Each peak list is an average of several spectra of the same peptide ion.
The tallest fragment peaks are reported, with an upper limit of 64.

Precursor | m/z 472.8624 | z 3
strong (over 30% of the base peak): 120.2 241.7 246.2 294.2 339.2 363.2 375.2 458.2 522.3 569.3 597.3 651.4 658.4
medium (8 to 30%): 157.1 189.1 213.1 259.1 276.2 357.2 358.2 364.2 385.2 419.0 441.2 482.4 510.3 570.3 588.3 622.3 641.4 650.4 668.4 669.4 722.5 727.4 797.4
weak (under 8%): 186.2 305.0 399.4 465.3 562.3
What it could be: {"RHSFS(+79.97)AEM(+15.99)EAR": 0.55, "RHS(+79.97)FSAEM(+15.99)EAR": 0.40}
The peaks do not settle the modification site.
Peak assignments (best match): 120.2 is immonium F; 157.1 is y1-H2O; 246.2 is y2; 276.2 is b2-H2O; 294.2 is b2; 339.2 is b5-H2O 2+; 357.2 is y3-H2O; 363.2 is b3-H2O; 375.2 is y3; 399.4 is b7-H3PO4 2+; 522.3 is y4; 562.3 is y9 2+; 597.3 is b5-H3PO4; 651.4 is y5; 668.4 is b6-H3PO4; 669.4 is b6-H3PO4 isotope; 722.5 is y6; 797.4 is b7-H3PO4

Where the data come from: Organism: Zea mays. Method used for fragmentation: HCD. Fragment tolerance: 0.5 m/z.